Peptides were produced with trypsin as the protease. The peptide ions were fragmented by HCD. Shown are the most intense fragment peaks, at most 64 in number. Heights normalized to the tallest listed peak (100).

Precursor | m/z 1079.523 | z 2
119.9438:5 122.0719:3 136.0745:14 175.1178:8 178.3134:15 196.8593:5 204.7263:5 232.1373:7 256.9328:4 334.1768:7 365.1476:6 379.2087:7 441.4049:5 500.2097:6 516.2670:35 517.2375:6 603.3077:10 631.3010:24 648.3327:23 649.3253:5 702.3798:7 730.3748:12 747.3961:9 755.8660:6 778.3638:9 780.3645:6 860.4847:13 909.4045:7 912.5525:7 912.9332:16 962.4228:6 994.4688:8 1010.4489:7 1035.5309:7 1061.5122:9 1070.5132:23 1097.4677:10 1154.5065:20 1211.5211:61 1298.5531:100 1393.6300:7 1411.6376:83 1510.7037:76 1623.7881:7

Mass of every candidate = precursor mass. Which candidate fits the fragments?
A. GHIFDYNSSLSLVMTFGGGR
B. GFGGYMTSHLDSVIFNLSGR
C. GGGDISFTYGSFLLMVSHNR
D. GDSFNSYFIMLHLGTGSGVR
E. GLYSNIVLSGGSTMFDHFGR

Answer: E (GLYSNIVLSGGSTMFDHFGR). b and y ion matches: 2 for A, 2 for B, 1 for C, 1 for D and 22 for E.

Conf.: 99%
Fragment matches: y1 +R at 175.1178; y2 +G at 232.1373; y3 +F at 379.2087; y4 +H at 516.2670; y5 +D at 631.3010; y6 +F at 778.3638; y7 +M at 909.4045; y8 +T at 1010.4489; y9 +S at 1097.4677; y10 +G at 1154.5065; y11 +G at 1211.5211; y12 +S at 1298.5531; y13 +L at 1411.6376; y14 +V at 1510.7037; y14++ at 755.8660; y15 +I at 1623.7881; y17++ +SN at 912.9332; y18++ +Y at 994.4688; b3 +GLY at 334.1768; b6 +SNI at 648.3327; b7 +V at 747.3961; b8 +L at 860.4847; y13-H2O at 1393.6300; b5-H2O at 517.2375; b7-NH3 at 730.3748; prec-H2O++ at 1070.5132; imm(Y) at 136.0745